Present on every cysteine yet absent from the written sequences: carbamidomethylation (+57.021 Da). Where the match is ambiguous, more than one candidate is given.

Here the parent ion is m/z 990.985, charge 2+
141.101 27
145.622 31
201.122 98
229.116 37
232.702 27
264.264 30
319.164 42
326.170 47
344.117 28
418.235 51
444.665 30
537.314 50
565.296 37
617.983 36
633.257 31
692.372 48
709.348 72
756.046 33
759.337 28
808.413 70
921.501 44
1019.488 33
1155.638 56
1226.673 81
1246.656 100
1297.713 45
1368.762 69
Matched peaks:
y12	1246.656
a2	201.122
y7	709.348
y8	808.413
y4	418.235
int(PDL)	326.170
y9	921.501
y5	565.296
b2	229.116
int(DGNG)	344.117
Candidates:
1. DLDGNGYPDLIVGSFGVDK: fairly confident
Matched intensity: 46%; Cleavages seen: 7 of 18; Source protein: Integrin alpha-5 (ITGA5, P08648); Protein positions: 465-483; Taxon: Homo sapiens; Measured neutral mass: 1979.955 Da; Stretches of unproven order: D1-L2, D3-Y7, P8-L10, G13-S14, G16-K19

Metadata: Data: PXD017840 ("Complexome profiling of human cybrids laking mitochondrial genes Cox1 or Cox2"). Source organism: Homo sapiens. Sample details: run type: fraction series; strain: 143B osteosarcoma-derived cybrid; genotype: lacking mitochondrial MT-CO1 (Cox1); extract: blue-native gel slice, in-gel tryptic digest; fraction: 30. Enzymatic digestion was performed using trypsin. Mass spectrometer: Q Exactive. Fragmentation method: HCD.